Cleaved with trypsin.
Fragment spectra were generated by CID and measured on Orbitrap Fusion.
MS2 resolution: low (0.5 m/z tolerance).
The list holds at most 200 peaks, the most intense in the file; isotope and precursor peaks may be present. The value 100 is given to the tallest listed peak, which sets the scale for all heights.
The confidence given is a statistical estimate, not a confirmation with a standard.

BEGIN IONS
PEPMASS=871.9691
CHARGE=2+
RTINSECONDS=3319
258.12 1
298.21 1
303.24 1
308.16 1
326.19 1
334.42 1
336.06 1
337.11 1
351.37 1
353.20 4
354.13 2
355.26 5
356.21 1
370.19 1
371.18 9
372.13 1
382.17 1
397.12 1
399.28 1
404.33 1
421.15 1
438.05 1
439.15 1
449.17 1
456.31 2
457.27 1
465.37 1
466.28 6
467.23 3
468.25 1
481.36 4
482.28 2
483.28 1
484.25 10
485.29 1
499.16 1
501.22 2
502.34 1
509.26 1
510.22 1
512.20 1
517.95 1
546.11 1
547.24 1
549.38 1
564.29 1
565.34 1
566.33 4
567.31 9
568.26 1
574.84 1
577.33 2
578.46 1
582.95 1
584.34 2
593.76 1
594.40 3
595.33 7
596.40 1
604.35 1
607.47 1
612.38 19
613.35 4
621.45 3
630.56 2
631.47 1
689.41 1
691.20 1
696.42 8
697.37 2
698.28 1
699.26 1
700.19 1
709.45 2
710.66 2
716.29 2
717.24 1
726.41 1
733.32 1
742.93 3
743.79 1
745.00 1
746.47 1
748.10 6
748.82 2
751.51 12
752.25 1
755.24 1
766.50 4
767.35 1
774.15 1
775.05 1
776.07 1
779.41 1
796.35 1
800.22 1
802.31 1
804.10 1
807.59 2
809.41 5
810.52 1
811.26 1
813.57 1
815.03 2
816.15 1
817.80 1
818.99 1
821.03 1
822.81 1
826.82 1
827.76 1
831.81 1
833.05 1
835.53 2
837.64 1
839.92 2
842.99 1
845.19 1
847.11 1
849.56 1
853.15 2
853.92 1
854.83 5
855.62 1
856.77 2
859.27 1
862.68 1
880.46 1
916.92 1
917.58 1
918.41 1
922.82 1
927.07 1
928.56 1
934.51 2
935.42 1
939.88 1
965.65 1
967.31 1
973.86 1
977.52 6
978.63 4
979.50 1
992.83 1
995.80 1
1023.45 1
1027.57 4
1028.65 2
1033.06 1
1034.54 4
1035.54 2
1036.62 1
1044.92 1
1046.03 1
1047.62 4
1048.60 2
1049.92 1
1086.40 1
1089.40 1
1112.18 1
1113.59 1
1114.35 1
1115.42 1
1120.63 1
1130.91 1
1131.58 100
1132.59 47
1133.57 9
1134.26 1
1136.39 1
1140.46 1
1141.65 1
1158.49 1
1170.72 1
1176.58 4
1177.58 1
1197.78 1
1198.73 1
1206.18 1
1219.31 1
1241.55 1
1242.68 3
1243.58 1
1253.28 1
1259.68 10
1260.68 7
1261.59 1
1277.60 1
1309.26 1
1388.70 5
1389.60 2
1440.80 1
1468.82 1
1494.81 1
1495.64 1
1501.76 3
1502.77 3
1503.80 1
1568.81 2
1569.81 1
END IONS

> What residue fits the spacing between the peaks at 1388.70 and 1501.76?
The interval measures 113.06 and matches leucine or isoleucine (L/I), residue mass 113.08.

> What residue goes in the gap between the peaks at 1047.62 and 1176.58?
Taking the difference yields 128.96, in agreement with glutamate (E), residue mass 129.04.

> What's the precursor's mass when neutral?
1741.924 Da, obtained as 2 × (m/z − 1.00728).

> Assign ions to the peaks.
y10 (1131.58), y10 13C (1132.59), b5 (612.38), y13(2+) (751.51), y11 (1259.68), b4 (484.25), y4 (567.31), y5 (696.42), b5-17 (595.33), y8 (977.52), y6 (809.41), y12 (1388.70), b3 (355.26), y9 (1034.54), b10 (1047.62), b5 13C (613.35), b7 (766.50), b11 (1176.58), y8 13C (978.63), y10(2+) (566.33), b5-18 (594.40), y11-17 (1242.68), y13 13C (1502.77), y13 (1501.76), y9 13C (1035.54), y12 13C (1389.60), y5 13C (697.37), y11(2+) (630.56), a8 (835.53), b14 (1568.81), b10 13C (1048.60), b11 13C (1177.58), y11-17 13C (1243.58), b5-17 13C (596.40), y6 13C (810.52), y4 13C (568.26), b3 13C (356.21), b14 13C (1569.81), b4 13C (485.29), b7 13C (767.35)

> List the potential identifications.
1) LQLEQPGPALETYQR: 0.99

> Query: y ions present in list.
y4, y5, y6, y8, y9, y10, y11, y12 and y13.

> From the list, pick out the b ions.
b3, b4, b5, b7, b10, b11 and b14.

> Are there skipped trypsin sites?
No missed cleavages.